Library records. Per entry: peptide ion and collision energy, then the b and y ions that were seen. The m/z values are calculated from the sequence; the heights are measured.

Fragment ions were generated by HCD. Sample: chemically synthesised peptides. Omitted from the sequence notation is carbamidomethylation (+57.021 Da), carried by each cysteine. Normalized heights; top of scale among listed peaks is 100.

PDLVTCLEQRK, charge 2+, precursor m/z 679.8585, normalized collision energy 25
147.113	4	y1
213.087	34	b2
303.214	7	y2
326.171	64	b3
425.239	35	b4
431.272	18	y3
467.742	6	y7++
517.277	5	y8++
526.287	10	b5
560.315	13	y4
573.819	79	y9++
606.806	18	b10++
631.332	22	y10++
673.399	14	y5
686.318	4	b6
799.402	5	b7
833.430	28	y6
928.444	8	b8
934.477	100	y7
1033.546	30	y8
1056.503	2	b9
1146.630	10	y9
1212.604	2	b10
1261.657	6	y10

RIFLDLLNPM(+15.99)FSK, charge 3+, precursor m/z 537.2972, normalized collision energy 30
147.113	3	y1
234.145	2	y2
265.676	1	b4++
270.192	2	b2
313.154	16	y5++
323.190	2	b5++
370.176	3	y6++
379.732	2	b6++
381.213	8	y3
417.261	7	b3
493.295	1	b8++
528.249	5	y4
530.345	6	b4
541.821	1	b9++
625.301	61	y5
645.372	93	b5
739.344	38	y6
758.456	100	b6
852.428	8	y7
871.540	23	b7
985.583	6	b8
1080.539	1	y9

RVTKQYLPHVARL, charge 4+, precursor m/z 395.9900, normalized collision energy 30
132.102	9	y1
243.163	3	b4++
256.177	18	b2
288.203	4	y2
298.187	47	y5++
307.193	12	b5++
346.714	100	y6++
357.224	44	b3
359.240	44	y3
366.214	7	y9+++
375.217	7	b9+++
388.724	6	b6++
403.256	9	y7++
408.240	3	b10+++
445.266	4	b7++
458.309	65	y4
484.787	9	y8++
485.319	37	b4
493.793	15	b8++
548.817	5	y9++
562.322	12	b9++
595.367	21	y5
613.378	5	b5
692.420	59	y6
805.504	7	y7

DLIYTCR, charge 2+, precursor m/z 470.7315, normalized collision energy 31
175.119	10	y1
229.118	37	b2
300.134	1	y4++
335.150	4	y2
342.202	4	b3
356.676	1	y5++
436.197	27	y3
599.261	100	y4
712.345	54	y5
766.344	1	b6

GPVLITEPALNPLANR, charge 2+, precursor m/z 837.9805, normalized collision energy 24
155.081	4	b2
175.119	4	y1
254.150	17	b3
360.199	3	y3
367.234	29	b4
480.318	25	b5
483.280	3	y9++
570.336	10	y5
581.366	9	b6
598.325	2	y11++
684.379	7	y6
710.408	24	b7
711.409	10	y13++
797.463	2	y7
868.500	2	y8
878.498	2	b9
965.553	100	y9
991.582	2	b10
1094.595	21	y10
1105.625	2	b11
1195.643	54	y11
1308.727	18	y12
1421.811	5	y13

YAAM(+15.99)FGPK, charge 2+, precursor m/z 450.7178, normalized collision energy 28
147.113	19	y1
235.108	35	b2
244.166	13	y2
301.187	7	y3
306.145	3	b3
369.186	3	y7++
448.255	14	y4
595.291	11	y5
666.328	100	y6
737.365	65	y7

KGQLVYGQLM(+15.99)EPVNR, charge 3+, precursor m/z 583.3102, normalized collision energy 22
175.119	5	y1
243.145	23	y4++
289.162	9	y2
373.713	2	b7++
381.184	31	y6++
388.230	2	y3
427.266	10	b4
437.726	54	y7++
485.283	100	y4
494.285	29	b9++
501.755	2	y8++
526.335	50	b5
530.266	10	y9++
567.802	36	b10++
611.798	31	y10++
614.326	78	y5
632.324	21	b11++
661.332	5	y11++
689.398	27	b6
746.420	9	b7
761.361	78	y6
874.478	94	b8
987.562	34	b9
1134.598	3	b10
1263.640	5	b11